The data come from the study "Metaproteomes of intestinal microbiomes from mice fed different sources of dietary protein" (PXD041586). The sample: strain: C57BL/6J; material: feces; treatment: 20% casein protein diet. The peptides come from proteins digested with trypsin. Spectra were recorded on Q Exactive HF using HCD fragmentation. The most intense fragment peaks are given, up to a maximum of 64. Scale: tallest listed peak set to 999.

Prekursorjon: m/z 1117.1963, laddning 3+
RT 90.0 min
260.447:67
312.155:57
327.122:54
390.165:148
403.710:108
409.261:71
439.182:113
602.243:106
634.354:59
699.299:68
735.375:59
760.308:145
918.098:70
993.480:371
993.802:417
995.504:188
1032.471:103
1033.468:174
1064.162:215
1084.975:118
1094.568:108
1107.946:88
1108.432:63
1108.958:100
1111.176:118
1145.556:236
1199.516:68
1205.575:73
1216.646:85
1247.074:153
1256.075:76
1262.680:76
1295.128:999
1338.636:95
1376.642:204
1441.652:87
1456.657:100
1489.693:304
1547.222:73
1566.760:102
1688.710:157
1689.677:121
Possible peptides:
#1 GTPDPEYPSDSNQSGTRLDDQNLVQTWLSK isolated at M+1 (confidence 60%)
Observed mass: 3348.567 Da (M+1 peak)
Peak labels:
260.447:67 (unknown)
312.155:57 (unknown)
327.122:54 (unknown)
390.165:148 (PEY internal)
403.710:108 (unknown)
409.261:71 (unknown)
439.182:113 (unknown)
602.243:106 (PDPEY internal)
634.354:59 (y5+)
699.299:68 (unknown)
735.375:59 (unknown)
760.308:145 (b7+)
918.098:70 (unknown)
993.480:371 (unknown)
993.802:417 (unknown)
995.504:188 (unknown)
1032.471:103 (unknown)
1033.468:174 (unknown)
1064.162:215 (y28+++)
1084.975:118 (unknown)
1094.568:108 (unknown)
1107.946:88 (unknown)
1108.432:63 (unknown)
1108.958:100 (unknown)
1111.176:118 (p-NH3+++)
1145.556:236 (y20++)
1199.516:68 (unknown)
1205.575:73 (unknown)
1216.646:85 (y10+)
1247.074:153 (unknown)
1256.075:76 (unknown)
1262.680:76 (unknown)
1295.128:999 (y23++)
1338.636:95 (unknown)
1376.642:204 (y24++)
1441.652:87 (unknown)
1456.657:100 (unknown)
1489.693:304 (y26++)
1547.222:73 (y27++)
1566.760:102 (unknown)
1688.710:157 (unknown)
1689.677:121 (unknown)